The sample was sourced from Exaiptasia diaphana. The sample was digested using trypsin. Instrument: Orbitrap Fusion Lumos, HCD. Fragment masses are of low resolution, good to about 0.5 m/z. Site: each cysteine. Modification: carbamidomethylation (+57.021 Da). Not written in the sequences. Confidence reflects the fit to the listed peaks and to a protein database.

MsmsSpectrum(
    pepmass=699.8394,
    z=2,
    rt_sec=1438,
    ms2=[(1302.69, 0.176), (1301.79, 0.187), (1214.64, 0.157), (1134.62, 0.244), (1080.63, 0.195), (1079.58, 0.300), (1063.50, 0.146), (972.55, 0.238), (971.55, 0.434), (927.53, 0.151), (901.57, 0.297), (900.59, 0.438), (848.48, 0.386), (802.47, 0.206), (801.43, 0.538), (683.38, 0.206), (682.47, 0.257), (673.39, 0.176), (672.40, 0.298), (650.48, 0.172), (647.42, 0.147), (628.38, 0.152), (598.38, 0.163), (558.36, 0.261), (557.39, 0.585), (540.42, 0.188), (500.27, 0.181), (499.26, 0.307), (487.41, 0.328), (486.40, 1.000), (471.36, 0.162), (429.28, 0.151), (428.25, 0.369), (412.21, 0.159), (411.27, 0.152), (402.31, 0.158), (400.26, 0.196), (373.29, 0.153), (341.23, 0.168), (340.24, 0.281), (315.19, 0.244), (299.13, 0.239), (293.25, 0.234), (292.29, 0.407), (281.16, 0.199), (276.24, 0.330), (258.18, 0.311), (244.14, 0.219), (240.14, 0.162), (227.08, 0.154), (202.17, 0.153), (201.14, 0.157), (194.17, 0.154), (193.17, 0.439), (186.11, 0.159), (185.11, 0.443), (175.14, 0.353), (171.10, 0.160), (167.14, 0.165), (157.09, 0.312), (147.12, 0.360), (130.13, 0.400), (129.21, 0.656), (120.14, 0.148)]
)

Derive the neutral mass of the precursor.
Taking the proton mass 1.00728 off the m/z and then multiplying by 2 gives 1397.664 Da.

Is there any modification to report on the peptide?
Nope.

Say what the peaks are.
147.12,y1 +K
276.24,y2 +E
557.39,y5 +APL
672.40,y6 +D
801.43,y7 +E
900.59,y8 +V
971.55,y9 +A
1214.64,y11 +NE
1301.79,y12 +S
185.11,b2 +PS
299.13,b3 +N
428.25,b4 +E
499.26,b5 +A
598.38,b6 +V
129.21,y1-H2O
258.18,y2-H2O
540.42,y5-NH3
167.14,b2-H2O
281.16,b3-H2O
411.27,b4-NH3
157.09,a2
400.26,a4
471.36,a5
486.40,y4 or y9 2+
558.36,y5 isotope
802.47,y7 isotope
901.57,y8 isotope
972.55,y9 isotope
1302.69,y12 isotope

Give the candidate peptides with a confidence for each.
PSNEAVEDAPLEK
How sure: near certain, 99%
Alternative assignments: none found

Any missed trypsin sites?
Count: 0.

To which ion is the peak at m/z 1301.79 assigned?
The peak at m/z 1301.79 belongs to y12, i.e. the last 12 residues (SNEAVEDAPLEK), charge 1+.

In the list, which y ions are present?
y1, y2, y5, y6, y7, y8, y9, y11 and y12.

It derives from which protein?
FERM domain-containing protein (A0A913WV74), residues 6 to 18 (not unique: other genes encoding it, 1).